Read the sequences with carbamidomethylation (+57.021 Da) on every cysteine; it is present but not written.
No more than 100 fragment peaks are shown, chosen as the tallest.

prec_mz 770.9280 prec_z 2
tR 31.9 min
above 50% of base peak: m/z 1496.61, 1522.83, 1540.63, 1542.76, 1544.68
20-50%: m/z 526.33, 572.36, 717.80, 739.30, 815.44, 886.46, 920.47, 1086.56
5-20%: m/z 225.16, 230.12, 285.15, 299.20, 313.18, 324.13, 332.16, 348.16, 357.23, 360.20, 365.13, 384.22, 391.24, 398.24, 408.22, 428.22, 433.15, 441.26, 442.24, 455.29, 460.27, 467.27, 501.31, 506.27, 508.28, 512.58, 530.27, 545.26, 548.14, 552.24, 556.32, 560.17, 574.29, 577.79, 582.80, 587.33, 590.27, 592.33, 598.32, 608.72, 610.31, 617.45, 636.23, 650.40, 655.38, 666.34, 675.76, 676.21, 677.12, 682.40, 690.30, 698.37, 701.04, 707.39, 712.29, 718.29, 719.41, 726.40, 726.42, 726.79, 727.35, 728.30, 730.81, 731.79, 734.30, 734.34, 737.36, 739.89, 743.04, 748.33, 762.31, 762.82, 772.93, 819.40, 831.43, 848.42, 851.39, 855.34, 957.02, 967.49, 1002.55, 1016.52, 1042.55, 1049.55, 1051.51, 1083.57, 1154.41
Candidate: KLGGVAEAENLVGGAR - 0.90
Modifications: none
Elemental formula: C65H113N21O22
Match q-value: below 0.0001
Protein match: histidine kinase (CCNA_01846, A0A0H3C988)
Organism: Caulobacter vibrioides
Stretches of unproven order: K1-G3, G4-V5, E9-N10, L11-V12, G13-R16
What each peak is: b2-NH3 (225.16); b3 (299.20); y4 (360.20); y8^2 (408.22); y5-NH3 (442.24); b5 (455.29); b6 (526.33); y6 (572.36); b7 (655.38); y15-NH3^2 (698.37); b8 (726.42); y8 (815.44); y9 (886.46); y11 (1086.56)

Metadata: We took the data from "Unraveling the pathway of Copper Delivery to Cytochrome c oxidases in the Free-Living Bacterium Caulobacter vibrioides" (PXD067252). The sample under study is from Caulobacter vibrioides NA1000. Sample conditions: strain: NA1000; material: whole cells. The enzyme used for digestion was trypsin. MS used: timsTOF Pro.